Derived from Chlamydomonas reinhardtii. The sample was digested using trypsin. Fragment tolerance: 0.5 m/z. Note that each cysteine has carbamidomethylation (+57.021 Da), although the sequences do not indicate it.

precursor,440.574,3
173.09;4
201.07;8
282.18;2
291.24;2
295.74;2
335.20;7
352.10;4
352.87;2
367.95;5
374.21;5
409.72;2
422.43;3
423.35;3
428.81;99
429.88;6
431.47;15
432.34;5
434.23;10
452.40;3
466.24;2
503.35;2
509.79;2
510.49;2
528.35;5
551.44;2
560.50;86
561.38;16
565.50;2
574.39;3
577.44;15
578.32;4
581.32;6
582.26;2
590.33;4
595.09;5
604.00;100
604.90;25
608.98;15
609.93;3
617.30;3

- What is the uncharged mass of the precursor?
  The m/z less the proton mass (1.00728), all multiplied by 3, is 1318.700 Da.

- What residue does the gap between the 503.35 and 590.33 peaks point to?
  For a gap of 86.98, the match is serine (S), with residue mass 87.03.

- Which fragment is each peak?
  503.35: y4; 590.33: y5; 452.40: y8(2+); 509.79: y9(2+); 560.50: y10(2+); 604.00: y11(2+); 201.07: b2; 617.30: b6; 173.09: a2

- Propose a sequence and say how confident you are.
  1) ISTDAEISDIKK - secure, 99%